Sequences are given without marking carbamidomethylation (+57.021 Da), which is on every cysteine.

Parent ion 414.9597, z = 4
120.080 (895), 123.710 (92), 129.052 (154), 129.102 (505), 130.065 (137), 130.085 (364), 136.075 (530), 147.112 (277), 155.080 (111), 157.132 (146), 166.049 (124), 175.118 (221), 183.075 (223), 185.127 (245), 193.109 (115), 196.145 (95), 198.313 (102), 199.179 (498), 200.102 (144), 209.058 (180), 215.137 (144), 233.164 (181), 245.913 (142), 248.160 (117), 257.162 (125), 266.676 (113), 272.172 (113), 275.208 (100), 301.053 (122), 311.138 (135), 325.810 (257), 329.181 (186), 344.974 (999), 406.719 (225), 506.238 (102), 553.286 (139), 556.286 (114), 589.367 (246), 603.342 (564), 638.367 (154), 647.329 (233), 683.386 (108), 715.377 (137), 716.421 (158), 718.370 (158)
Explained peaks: 147.112: y(1) | 248.160: y(2) | 683.386: y(6) | 556.286: y(9)++ | 200.102: b(2) | 129.102: y(1)-H2O | 130.085: y(1)-NH3 | 183.075: b(2)-NH3 | 311.138: b(3)-NH3 | 120.080: immonium F | 136.075: immonium Y
Assignment: AQQAFYQHGLQHTK
Confidence: 0.90
Mods: none
Chemical formula: C74H109N23O21
Theoretical neutral mass: 1655.8168 Da
Error: -4.3 ppm
Matched intensity: 33%
Backbone bonds with an ion: 5 of 13
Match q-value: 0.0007
Protein: TPM domain-containing protein (NITMOv2_4638, A0A0K2GJI0)
Neutral mass: 1655.810 Da
Order not fixed by the main ion series: A1-Q2, Q3-F5, Y6-H8, G9-H12

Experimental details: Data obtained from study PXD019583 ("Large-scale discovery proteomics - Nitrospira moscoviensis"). The sample under study is from Nitrospira moscoviensis. The protease used was trypsin. These spectra were measured on Q Exactive.